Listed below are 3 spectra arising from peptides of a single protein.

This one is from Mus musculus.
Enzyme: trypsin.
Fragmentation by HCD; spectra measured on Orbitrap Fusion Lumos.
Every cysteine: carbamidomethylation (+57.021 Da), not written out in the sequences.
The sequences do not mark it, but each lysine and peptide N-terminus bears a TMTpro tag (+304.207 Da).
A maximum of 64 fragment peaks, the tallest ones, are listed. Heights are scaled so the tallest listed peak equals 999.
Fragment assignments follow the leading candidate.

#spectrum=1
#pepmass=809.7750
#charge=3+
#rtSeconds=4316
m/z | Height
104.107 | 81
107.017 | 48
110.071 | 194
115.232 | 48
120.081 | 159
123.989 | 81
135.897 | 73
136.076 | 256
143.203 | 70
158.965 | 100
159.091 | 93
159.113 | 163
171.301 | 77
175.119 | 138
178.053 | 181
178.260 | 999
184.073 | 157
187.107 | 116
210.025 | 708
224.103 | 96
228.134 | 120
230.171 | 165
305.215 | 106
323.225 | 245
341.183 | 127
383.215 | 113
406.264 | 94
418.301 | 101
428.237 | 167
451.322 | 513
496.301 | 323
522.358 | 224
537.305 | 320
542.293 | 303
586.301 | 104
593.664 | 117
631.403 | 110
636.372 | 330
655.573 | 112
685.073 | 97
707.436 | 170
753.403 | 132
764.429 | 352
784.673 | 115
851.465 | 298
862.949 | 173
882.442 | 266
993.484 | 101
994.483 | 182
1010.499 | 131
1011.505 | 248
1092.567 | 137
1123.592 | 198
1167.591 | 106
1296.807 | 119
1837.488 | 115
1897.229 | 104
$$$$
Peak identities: y1 +R (175.119), y3 +HA (383.215), y4 +I (496.301), y7 +AAD (753.403), y8 +E (882.442), y9 +Q (1010.499), y10 +L (1123.592), b1 +T (406.264), b2 +M (537.305), b3 +V (636.372), b4 +Q (764.429), b5 +S (851.465), b8 +PSG (1092.567), y9-17 (993.484), PSGV internal (341.183), immonium H (110.071), cleaved tag (305.215)
Call: TMVQSPSGVILQEAADIHAR - 99%

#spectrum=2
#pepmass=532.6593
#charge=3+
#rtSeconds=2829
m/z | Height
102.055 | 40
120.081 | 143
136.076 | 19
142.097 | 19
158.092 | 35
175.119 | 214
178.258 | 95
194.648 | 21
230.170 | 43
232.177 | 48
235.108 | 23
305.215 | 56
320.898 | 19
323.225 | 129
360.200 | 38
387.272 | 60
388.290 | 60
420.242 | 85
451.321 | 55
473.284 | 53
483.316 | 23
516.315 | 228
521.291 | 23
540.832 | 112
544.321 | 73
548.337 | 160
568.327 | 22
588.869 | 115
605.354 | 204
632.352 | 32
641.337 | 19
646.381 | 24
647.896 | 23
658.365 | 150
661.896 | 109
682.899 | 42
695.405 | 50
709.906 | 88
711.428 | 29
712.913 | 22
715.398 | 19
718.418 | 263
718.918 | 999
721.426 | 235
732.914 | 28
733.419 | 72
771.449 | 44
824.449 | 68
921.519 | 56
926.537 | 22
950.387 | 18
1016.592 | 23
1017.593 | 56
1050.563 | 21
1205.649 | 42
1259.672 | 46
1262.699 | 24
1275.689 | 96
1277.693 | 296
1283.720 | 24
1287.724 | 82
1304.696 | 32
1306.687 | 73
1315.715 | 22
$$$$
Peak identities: y1 +R (175.119), y3 +IV (387.272), y4 +E (516.315), y7(2+) +LKD (588.869), b1 +D (420.242), b3(2+) +LK (483.316), b4(2+) +D (540.832), b5(2+) +E (605.354), b6(2+) +I (661.896), b7(2+) +V (711.428), y1-17 (158.092), immonium E (102.055), cleaved tag (305.215)
Call: DLKDEIVR - 99%

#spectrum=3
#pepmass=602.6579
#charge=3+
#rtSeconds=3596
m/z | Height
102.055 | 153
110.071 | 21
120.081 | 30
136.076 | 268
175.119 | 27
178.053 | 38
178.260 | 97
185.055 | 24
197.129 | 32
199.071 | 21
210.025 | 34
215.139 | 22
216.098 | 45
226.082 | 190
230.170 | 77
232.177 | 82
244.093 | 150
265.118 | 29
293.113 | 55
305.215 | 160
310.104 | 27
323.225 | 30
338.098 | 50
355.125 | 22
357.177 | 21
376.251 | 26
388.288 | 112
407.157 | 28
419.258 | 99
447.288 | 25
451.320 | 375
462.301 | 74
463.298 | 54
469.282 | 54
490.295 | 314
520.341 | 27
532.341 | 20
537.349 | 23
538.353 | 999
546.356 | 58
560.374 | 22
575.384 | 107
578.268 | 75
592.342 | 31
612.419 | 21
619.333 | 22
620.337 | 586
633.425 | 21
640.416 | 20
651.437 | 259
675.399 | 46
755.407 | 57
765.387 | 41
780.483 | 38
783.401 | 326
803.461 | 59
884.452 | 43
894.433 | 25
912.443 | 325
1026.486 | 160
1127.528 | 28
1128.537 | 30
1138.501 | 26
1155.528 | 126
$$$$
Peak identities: y1 +K (451.320), y2 +S (538.353), y3 +L (651.437), y4 +E (780.483), b2 +WE (620.337), b3 +Y (783.401), b4 +E (912.443), b5 +N (1026.486), b6 +E (1155.528), y2-18 (520.341), y3-18 (633.425), b3-18 (765.387), b4-18 (894.433), b6-17 (1138.501), a1 (463.298), a2 (592.342), a3 (755.407), a4 (884.452), a6 (1127.528), EN-28 internal (216.098), EN-18 internal (226.082), EN internal (244.093), EY-28 internal (265.118), EY internal (293.113), NEL internal (357.177), YEN internal (407.157), immonium E (102.055), immonium Y (136.076), cleaved tag (305.215), a6 13C (1128.537)
Call: WEYENELSK - 99%

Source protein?
Desmoplakin (Dsp, E9Q557).